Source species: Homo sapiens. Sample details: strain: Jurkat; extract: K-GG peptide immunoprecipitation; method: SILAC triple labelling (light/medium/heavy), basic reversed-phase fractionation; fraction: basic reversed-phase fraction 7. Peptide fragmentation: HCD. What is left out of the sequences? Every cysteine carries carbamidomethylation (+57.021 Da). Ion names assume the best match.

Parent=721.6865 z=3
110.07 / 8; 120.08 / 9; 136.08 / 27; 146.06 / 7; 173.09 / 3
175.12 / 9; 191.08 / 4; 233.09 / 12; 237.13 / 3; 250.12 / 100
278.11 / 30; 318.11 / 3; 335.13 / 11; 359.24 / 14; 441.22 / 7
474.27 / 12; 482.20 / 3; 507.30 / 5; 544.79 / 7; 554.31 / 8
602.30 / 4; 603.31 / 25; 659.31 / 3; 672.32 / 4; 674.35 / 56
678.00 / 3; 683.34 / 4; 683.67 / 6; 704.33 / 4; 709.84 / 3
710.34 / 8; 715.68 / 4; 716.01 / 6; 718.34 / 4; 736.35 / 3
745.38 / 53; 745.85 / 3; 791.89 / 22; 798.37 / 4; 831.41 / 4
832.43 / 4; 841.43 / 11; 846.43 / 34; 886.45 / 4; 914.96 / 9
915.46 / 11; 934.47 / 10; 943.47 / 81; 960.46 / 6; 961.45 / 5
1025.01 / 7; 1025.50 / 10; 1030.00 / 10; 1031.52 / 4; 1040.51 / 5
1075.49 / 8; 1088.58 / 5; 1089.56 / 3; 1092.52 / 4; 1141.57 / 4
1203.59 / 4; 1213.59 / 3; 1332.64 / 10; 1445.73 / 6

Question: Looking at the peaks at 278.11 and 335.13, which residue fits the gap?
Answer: The gap amounts to 57.02; the matching residue is glycine (G) at residue mass 57.02.

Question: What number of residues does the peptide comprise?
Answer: Its length is 19 residues.

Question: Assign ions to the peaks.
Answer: {"250.12": "a2", "943.47": "y17 2+", "278.11": "b2", "136.08": "Imm-Y", "791.89": "y14 2+", "335.13": "b3", "915.46": "y16 2+ iso1", "841.43": "y15 2+", "934.47": "y17-H2O 2+", "1332.64": "y12", "120.08": "Imm-F", "914.96": "y16 2+", "1075.49": "b9", "110.07": "Imm-H", "441.22": "internal-GFVH", "544.79": "y10 2+", "1025.01": "y18 2+", "683.67": "y18 3+", "1445.73": "y13", "960.46": "b8", "716.01": "precursor-NH3 3+", "1088.58": "y10", "832.43": "y15-H2O 2+", "602.30": "b10 2+", "1203.59": "b10", "715.68": "precursor-H2O 3+", "718.34": "b6", "831.41": "b7", "482.20": "b4", "318.11": "b3-NH3", "237.13": "internal-VH", "173.09": "internal-TA"}

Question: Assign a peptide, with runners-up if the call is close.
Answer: NYGFVHIEDKTAAEDAIRN
Confidence: near certain, 99%
Could also be: nothing close